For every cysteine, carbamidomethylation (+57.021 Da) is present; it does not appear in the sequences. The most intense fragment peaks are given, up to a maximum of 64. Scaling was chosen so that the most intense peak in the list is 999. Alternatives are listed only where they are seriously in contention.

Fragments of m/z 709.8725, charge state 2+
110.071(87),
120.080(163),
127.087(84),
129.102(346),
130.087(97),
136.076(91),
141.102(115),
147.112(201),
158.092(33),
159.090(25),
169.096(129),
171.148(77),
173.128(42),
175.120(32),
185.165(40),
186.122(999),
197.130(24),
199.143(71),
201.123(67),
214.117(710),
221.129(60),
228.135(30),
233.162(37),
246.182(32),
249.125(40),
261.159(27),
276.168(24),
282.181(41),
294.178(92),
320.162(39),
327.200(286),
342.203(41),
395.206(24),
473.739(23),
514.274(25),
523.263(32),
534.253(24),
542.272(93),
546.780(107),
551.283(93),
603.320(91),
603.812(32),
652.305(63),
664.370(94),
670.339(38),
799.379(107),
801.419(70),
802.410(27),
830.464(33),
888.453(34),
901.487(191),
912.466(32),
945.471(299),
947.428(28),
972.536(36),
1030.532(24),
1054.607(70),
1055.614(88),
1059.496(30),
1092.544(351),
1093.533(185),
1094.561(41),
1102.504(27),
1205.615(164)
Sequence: NVLFGSHLQEFK
P(correct): 99%
Modifications: none
Theoretical neutral mass: 1417.7354 Da
Intensity explained: 65%
Bond coverage: 9 of 11
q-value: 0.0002
Source protein: Seventh homolog of septin 1 (SHS1, Q07657)
Residues whose order the peaks leave open: N1-V2, Q9-E10
What each peak is: imm(H) = 110.071 | imm(F) = 120.080 | y1-H2O = 129.102 | y1-NH3 = 130.087 | y1 = 147.112 | a2 = 186.122 | b2 = 214.117 | internal LF-CO = 233.162 | internal LF = 261.159 | y2-H2O = 276.168 | y2 = 294.178 | b3 = 327.200 | b5-NH3 = 514.274 | y4-NH3 = 534.253 | y9^2+ = 546.780 | y4 = 551.283 | y10^2+ = 603.320 | y5 = 664.370 | y6 = 801.419 | y7 = 888.453 | y8 = 945.471 | y9 = 1092.544 | y10 = 1205.615

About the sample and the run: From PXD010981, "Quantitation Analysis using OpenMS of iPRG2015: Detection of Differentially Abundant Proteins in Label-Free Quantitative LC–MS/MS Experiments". Sample species: Saccharomyces cerevisiae. Recorded for this sample: strain: S288c (ATCC 204508); material: tryptic digest of whole cells with spiked-in protein digests; spike-in mixture: sample 1. The peptides come from proteins digested with trypsin. Note that the data were acquired on Q Exactive with HCD fragmentation.